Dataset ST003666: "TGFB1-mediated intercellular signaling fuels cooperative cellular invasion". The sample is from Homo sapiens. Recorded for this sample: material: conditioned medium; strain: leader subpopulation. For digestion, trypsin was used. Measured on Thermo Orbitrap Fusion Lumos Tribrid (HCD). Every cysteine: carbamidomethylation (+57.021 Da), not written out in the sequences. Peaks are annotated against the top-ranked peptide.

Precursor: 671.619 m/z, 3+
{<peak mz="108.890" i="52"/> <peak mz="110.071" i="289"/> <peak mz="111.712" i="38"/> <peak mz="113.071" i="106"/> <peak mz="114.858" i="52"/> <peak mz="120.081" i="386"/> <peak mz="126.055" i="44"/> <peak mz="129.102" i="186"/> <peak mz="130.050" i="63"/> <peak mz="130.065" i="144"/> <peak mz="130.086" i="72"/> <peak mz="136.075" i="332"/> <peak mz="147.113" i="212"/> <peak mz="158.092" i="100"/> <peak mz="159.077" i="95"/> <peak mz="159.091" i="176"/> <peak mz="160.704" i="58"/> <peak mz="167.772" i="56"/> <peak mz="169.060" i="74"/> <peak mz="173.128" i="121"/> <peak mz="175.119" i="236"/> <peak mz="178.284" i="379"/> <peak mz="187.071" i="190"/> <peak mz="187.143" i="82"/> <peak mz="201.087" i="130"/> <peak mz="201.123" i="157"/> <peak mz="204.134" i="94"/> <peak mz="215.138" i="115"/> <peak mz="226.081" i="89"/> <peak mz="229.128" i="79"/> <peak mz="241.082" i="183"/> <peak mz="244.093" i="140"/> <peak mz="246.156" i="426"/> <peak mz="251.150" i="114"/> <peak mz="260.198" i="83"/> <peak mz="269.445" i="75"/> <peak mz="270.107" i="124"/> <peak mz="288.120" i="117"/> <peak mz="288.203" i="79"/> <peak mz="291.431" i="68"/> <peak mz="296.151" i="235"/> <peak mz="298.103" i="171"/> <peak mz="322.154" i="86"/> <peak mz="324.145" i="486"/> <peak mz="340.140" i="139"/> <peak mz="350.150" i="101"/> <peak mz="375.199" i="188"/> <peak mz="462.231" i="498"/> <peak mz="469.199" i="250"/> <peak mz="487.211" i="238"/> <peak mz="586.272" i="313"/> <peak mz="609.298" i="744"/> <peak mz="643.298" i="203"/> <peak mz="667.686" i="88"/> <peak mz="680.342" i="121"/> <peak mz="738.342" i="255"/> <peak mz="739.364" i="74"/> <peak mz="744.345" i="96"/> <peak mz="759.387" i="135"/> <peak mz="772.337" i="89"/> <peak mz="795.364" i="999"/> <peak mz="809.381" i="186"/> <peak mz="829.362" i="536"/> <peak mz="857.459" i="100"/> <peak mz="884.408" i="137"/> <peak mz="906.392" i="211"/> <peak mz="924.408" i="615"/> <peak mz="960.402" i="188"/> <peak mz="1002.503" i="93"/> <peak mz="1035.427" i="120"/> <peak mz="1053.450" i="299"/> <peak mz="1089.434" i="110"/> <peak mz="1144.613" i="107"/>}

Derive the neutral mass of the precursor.
2011.835 Da, found by subtracting 1.00728 from the m/z and multiplying the difference by 3.

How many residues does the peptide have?
Residues: 17.

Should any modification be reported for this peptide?
No.

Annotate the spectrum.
{"y1": 175.119, "y2": 246.156, "y3": 375.199, "y4": 462.231, "y5": 609.298, "y6": 738.342, "y7": 795.364, "y8": 924.408, "y9": 1053.450, "b2": 324.145, "b3": 487.211, "b4": 586.272, "b5": 643.298, "b5^2": 322.154, "b6": 772.337, "b7": 829.362, "b8": 960.402, "b9": 1089.434, "y1-NH3": 158.092, "y2-NH3": 229.128, "y8-H2O": 906.392, "y9-H2O": 1035.427, "b3-H2O": 469.199, "a2": 296.151, "a6": 744.345, "int. GE-CO": 159.077, "int. GE-H2O": 169.060, "int. GE": 187.071, "int. EA": 201.087, "int. GEG-H2O": 226.081, "int. GEG": 244.093, "int. SEA-H2O": 270.107, "int. SEA": 288.120, "int. WY": 350.150, "imm(H)": 110.071, "imm(F)": 120.081, "imm(Y)": 136.075, "imm(W)": 159.091}

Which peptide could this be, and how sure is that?
* HWYVGEGMEEGEFSEAR (prob. 99%)

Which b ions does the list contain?
b2, b3, b4, b5, b6, b7, b8 and b9.

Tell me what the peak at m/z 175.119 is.
For m/z 175.119, the assignment is y1: the last residue (R), charge 1+.